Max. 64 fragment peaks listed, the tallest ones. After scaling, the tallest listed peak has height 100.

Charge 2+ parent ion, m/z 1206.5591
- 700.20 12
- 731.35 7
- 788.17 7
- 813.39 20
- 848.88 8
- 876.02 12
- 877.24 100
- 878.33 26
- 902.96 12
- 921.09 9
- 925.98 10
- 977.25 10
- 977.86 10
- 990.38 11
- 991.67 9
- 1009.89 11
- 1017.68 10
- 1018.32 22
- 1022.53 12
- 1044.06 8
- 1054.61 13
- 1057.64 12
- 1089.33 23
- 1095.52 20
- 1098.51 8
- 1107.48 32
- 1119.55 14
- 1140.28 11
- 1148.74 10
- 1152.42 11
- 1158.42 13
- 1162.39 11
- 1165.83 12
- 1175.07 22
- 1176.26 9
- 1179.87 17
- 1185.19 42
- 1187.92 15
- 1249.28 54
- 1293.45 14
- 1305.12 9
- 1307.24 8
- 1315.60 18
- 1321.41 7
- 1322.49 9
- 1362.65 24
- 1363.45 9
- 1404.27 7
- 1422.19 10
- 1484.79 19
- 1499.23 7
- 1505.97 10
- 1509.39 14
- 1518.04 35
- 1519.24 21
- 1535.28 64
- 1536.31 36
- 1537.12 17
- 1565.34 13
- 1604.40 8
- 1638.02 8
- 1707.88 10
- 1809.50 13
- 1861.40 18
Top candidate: DDFPQANDFGSEVIPGATSIGM(+15.99)K
Estimated probability: 0.98
PTMs: oxidation on M22
Formula: C104H158N26O38S
Share of listed intensity explained: 39%
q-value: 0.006
Neutral mass: 2411.104 Da
Order not shown by the fragments: D2-F3, P4-Q5, A6-N7, S11-E12, P15-T18, S19-K23
Ions assigned: y9 at 877.24, b14 at 1535.28, b14 M+1 at 1536.31, b10 at 1107.48, y9 M+1 at 878.33, y14 at 1362.65, y11 at 1089.33, b18 at 1861.40, y15 at 1509.39, y18 at 1809.50, b8 at 902.96, y10 at 990.38, y22²⁺ at 1148.74, y20²⁺ at 1017.68, b13 at 1422.19, y14 M+1 at 1363.45, b13-H2O at 1404.27, b7 at 788.17

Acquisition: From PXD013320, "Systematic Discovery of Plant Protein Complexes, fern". Organism(s): Ceratopteris richardii. Frozen fronds powdered, extracted in Tris/NaCl/NP40 buffer, fractionated by SEC (BioSep SEC-s4000), SP3 bead digestion with trypsin, C18 desalting, Orbitrap Fusion data-dependent CID, 75 min gradient. Experimental condition: run type: fraction series; material: frond extract; extract: native extract, size exclusion chromatography. Proteolytic enzyme: trypsin. Spectra from Orbitrap Fusion. MS2 resolution: low (0.5 m/z tolerance).